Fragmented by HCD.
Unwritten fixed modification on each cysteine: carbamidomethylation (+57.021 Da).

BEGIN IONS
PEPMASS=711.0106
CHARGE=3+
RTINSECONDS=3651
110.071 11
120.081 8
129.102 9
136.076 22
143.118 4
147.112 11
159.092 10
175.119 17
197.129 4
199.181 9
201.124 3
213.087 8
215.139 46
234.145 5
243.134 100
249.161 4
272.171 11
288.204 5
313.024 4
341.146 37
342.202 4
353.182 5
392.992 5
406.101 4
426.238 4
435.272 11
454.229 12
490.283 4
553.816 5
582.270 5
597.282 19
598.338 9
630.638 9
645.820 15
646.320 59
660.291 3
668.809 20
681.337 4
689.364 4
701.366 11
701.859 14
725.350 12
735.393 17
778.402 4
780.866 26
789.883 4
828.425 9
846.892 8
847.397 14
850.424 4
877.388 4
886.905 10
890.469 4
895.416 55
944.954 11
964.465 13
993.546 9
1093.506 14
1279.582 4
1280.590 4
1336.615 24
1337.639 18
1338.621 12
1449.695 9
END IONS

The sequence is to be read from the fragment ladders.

Precursor at m/z 711.0106 and 3+, hence neutral mass 2130.010 Da.

y ladder, starting at 19.018 for water plus a proton, read from the C-terminus:
y1 175.119: +156.101 = R
y2 288.204: +113.085 = L/I
y3 435.272: +147.068 = F
y4 598.338: +163.066 = Y
y5 735.393: +137.055 = H
y6 850.424: +115.031 = D
y7 964.465: +114.041 = N
y8 1093.506: +129.041 = E
y9 1279.582: +186.076 = W
y10 1336.615: +57.033 = G
y11 1449.695: +113.080 = L/I
Between the last y ion and the whole peptide (MH+): 681.32 = a gap (residues unknown)

Beginning at a proton (1.007), read the b ions from the N-terminus:
b2 243.134: +242.127 = possibly E + L/I, or K + N
b3 342.202: +99.068 = V

From b 342.202, y 1449.695 and the neutral mass: 340.13 = a gap (residues unknown)

Reading, N- to C-terminus: [242.127]V[340.13]LGWENDHYFLR (unresolved stretches are given as masses). L is written for L/I.

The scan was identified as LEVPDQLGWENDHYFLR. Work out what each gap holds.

242.127 Da is LE, whose residues add up to 242.127.
340.13 Da is PDQ, whose residues add up to 340.138.
Its calculated mass is 2130.017 Da, and the precursor gives 2130.010.

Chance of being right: 99%
Interpreted peaks: 243.13 (b2); 895.42 (y14(2+)); 215.14 (a2); 341.15 (int(PDQ)); 780.87 (y12-17(2+)); 1336.62 (y10); 136.08 (Y immonium); 668.81 (y10(2+)); 597.28 (y14(3+)); 735.39 (y5); 175.12 (y1); 847.40 (y13(2+)+i); 1093.51 (y8); 964.47 (y7); 725.35 (y11(2+)); 454.23 (int(PDQL)); 110.07 (H immonium); 435.27 (y3); 944.95 (y15(2+)); 886.91 (y14-17(2+)); 159.09 (W immonium); 598.34 (y4); 1449.70 (y11); 120.08 (F immonium); 846.89 (y13(2+)); 213.09 (int(PD)); 288.20 (y2); 850.42 (y6); 342.20 (b3); 197.13 (int(VP)); 1280.59 (y9+i); 778.40 (b7-17); 1279.58 (y9); 660.29 (y10-17(2+))